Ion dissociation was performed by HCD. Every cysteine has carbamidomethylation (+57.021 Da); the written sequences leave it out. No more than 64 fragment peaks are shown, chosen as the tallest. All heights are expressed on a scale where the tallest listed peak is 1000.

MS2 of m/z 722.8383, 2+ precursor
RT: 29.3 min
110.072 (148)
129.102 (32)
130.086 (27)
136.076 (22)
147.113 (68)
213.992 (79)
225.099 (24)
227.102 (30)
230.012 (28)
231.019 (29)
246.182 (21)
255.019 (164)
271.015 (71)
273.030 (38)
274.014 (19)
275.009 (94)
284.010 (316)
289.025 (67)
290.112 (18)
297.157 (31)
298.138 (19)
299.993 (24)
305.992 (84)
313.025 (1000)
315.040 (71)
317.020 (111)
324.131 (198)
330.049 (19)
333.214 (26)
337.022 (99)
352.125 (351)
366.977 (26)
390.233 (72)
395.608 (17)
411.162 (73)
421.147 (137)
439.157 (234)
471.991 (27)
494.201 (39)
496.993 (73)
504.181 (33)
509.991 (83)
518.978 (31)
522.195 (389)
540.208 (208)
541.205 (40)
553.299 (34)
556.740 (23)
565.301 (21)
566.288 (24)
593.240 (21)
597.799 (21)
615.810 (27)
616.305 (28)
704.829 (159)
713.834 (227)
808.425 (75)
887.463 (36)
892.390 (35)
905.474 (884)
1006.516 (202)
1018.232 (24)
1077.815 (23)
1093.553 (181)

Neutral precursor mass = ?
It is 1443.662 Da, since (m/z − 1.00728) × 2 gives that value.

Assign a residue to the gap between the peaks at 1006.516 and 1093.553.
The gap equals 87.037 and corresponds to serine (S), which has a residue mass of 87.032.

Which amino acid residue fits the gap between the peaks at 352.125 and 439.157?
They sit 87.032 apart, and that matches serine (S) (residue mass 87.032).

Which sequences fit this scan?
#1 [Acetyl]-GDHSTPPSAYGSVK	near certain

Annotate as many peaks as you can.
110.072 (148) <imm H>
129.102 (32) <y1-H2O>
130.086 (27) <y1-NH3>
136.076 (22) <imm Y>
147.113 (68) <y1>
213.992 (79) <unknown>
225.099 (24) <internal HS>
227.102 (30) <unknown>
230.012 (28) <unknown>
231.019 (29) <unknown>
246.182 (21) <y2>
255.019 (164) <unknown>
271.015 (71) <unknown>
273.030 (38) <unknown>
274.014 (19) <unknown>
275.009 (94) <unknown>
284.010 (316) <unknown>
289.025 (67) <unknown>
290.112 (18) <unknown>
297.157 (31) <unknown>
298.138 (19) <unknown>
299.993 (24) <unknown>
305.992 (84) <unknown>
313.025 (1000) <unknown>
315.040 (71) <unknown>
317.020 (111) <unknown>
324.131 (198) <a3>
330.049 (19) <unknown>
333.214 (26) <y3>
337.022 (99) <unknown>
352.125 (351) <b3>
366.977 (26) <unknown>
390.233 (72) <y4>
395.608 (17) <unknown>
411.162 (73) <a4>
421.147 (137) <b4-H2O>
439.157 (234) <b4>
471.991 (27) <unknown>
494.201 (39) <unknown>
496.993 (73) <unknown>
504.181 (33) <unknown>
509.991 (83) <unknown>
518.978 (31) <unknown>
522.195 (389) <b5-H2O>
540.208 (208) <b5>
541.205 (40) <unknown>
553.299 (34) <y5>
556.740 (23) <b11++>
565.301 (21) <unknown>
566.288 (24) <unknown>
593.240 (21) <unknown>
597.799 (21) <unknown>
615.810 (27) <y12++>
616.305 (28) <unknown>
704.829 (159) <unknown>
713.834 (227) <precursor-H2O++>
808.425 (75) <y8>
887.463 (36) <y9-H2O>
892.390 (35) <b9>
905.474 (884) <y9>
1006.516 (202) <y10>
1018.232 (24) <unknown>
1077.815 (23) <unknown>
1093.553 (181) <y11>